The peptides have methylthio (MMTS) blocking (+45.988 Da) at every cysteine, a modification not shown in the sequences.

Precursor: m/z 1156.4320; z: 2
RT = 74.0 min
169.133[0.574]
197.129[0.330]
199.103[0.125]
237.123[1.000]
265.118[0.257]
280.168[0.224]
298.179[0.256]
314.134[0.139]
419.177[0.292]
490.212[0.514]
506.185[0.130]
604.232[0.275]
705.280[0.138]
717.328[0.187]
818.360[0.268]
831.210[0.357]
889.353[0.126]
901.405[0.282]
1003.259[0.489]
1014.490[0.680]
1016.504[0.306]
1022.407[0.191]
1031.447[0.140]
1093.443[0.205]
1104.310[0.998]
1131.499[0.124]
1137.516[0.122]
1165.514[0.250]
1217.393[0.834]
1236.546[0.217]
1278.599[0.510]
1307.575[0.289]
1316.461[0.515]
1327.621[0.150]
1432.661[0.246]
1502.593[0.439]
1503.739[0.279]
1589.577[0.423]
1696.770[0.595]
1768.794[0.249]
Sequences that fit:
1. SSDSFAQSWVITGDSCSD(-h2o)DCK	10%
2. SSDSFAQSWVITGDSCSDD(-h2o)CK	10%
3. SSDSFAQSWVITGDS(-h2o)CSDDCK	5%
4. SSDSFAQSWVITGDSCS(-h2o)DDCK	5%
Too few site-determining ions to place the modification firmly.
Precursor neutral mass: 2310.849 Da
Assignments under the best match: 831.210: y7 | 1003.259: y9 | 1104.310: y10 | 1217.393: y11 | 1316.461: y12 | 1589.577: y14 | 506.185: b5-H2O | 705.280: b7-H2O

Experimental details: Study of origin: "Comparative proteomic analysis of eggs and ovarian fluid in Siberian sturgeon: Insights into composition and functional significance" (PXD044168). organism=Acipenser baerii. The peptides come from proteins digested with trypsin. Measurements were performed with Orbitrap Exploris 480 as the instrument.